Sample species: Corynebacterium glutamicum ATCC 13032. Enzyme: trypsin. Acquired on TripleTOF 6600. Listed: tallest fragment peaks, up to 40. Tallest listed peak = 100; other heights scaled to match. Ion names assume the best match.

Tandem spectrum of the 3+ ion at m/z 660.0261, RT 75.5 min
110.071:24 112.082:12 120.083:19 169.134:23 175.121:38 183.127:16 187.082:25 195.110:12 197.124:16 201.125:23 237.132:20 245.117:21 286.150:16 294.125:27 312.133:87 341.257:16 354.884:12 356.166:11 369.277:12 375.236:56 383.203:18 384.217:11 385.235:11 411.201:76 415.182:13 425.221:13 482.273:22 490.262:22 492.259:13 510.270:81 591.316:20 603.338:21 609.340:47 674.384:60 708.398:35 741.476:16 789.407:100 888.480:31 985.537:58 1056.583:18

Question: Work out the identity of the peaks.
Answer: y1 +R (175.121); y3 +IS (375.236); y4 +D (490.262); y5 +L (603.338); y6 +A (674.384); y7 +D (789.407); y8 +V (888.480); y9 +P (985.537); b3 +SSH (312.133); b4 +V (411.201); b5 +V (510.270); b6 +V (609.340); b7 +V (708.398); b3-H2O (294.125); b5-H2O (492.259); b6-H2O (591.316); a4 (383.203); a5 (482.273); internal-IS (201.125); internal-DALD (415.182); imm. H (110.071)

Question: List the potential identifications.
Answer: SSHVVVVLGDPVDALDISR [0.99]